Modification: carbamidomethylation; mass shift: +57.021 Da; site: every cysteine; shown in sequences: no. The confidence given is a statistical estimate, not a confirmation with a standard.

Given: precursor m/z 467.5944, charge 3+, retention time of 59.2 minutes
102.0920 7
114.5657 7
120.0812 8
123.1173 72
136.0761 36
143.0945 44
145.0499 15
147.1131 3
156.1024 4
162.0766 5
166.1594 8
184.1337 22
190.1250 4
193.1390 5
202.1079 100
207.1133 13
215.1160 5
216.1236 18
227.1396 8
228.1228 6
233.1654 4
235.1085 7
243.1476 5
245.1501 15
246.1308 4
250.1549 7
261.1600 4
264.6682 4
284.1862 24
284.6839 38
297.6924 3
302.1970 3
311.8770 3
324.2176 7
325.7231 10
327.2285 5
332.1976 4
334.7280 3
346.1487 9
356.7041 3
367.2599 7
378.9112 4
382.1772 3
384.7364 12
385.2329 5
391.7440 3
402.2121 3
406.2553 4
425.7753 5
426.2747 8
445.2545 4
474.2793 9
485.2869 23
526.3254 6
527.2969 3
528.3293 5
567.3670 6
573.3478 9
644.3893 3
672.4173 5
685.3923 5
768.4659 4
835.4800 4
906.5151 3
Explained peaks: y1 at 147.1131, y4 at 474.2793, y5 at 573.3478, y6 at 672.4173, y7 at 835.4800, y8 at 906.5151, y9 2+ at 527.2969, b2 at 235.1085, a2 at 207.1133, imm. F at 120.0812, imm. Y at 136.0761
Plausible peptides:
1) YAIFAYVVGNRK 99%
Molecular formula: C67H101N17O16
Theoretical neutral mass: 1399.7612 Da
Precursor mass error: +0.1 ppm
Matched intensity: 14%
Taxon: Ectocarpus siliculosus

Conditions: The sample was prepared from Ectocarpus siliculosus. Recorded for this sample: strain: Ec32; material: histones from isolated nuclei; extract: acid-extracted histones, SDS-PAGE gel band, protease digest. The protease here was trypsin. Acquisition details: instrument Q Exactive HF-X, fragmentation HCD.